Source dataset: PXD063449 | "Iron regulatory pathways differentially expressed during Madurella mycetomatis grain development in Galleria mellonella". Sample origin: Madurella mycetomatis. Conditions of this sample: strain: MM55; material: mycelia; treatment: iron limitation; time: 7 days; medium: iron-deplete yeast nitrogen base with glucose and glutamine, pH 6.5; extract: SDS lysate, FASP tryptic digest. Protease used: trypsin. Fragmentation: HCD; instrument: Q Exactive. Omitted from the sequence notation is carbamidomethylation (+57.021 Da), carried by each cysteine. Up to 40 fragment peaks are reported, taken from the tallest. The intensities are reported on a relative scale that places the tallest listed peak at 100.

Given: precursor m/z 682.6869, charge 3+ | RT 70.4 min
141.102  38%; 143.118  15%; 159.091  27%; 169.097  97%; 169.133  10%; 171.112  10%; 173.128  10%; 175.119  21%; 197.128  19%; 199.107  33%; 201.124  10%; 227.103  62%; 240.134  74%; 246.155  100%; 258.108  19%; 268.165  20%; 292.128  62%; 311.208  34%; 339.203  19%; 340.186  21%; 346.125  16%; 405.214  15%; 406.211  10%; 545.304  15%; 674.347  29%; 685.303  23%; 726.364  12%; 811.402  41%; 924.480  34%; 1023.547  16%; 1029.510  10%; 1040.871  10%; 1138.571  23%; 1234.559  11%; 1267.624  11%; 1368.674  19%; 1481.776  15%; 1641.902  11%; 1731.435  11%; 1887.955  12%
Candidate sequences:
1. APAVPELTEDVLHEAIDAR	0.99
Mods: none; Chemical formula: C89H144N24O31; Precursor error: -2.0 ppm; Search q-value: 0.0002; Measured neutral mass: 2045.039 Da; Order not fixed by the main ion series: A1-P2, P5-E6, A15-D17
Fragment matches:
141.102  38% <a2>; 143.118  15% <internal AV-CO>; 159.091  27% <n/a>; 169.097  97% <b2>; 169.133  10% <internal VP-CO>; 171.112  10% <internal AV>; 173.128  10% <n/a>; 175.119  21% <y1>; 197.128  19% <internal VP>; 199.107  33% <internal PE-CO>; 201.124  10% <n/a>; 227.103  62% <internal PE>; 240.134  74% <b3>; 246.155  100% <y2>; 258.108  19% <n/a>; 268.165  20% <internal PAV>; 292.128  62% <n/a>; 311.208  34% <a4>; 339.203  19% <b4>; 340.186  21% <internal PEL>; 346.125  16% <internal TED>; 405.214  15% <n/a>; 406.211  10% <y7 2+>; 545.304  15% <y5>; 674.347  29% <y6>; 685.303  23% <internal PELTED>; 726.364  12% <n/a>; 811.402  41% <y7>; 924.480  34% <y8>; 1023.547  16% <y9>; 1029.510  10% <n/a>; 1040.871  10% <n/a>; 1138.571  23% <y10>; 1234.559  11% <n/a>; 1267.624  11% <y11>; 1368.674  19% <y12>; 1481.776  15% <y13>; 1641.902  11% <n/a>; 1731.435  11% <n/a>; 1887.955  12% <n/a>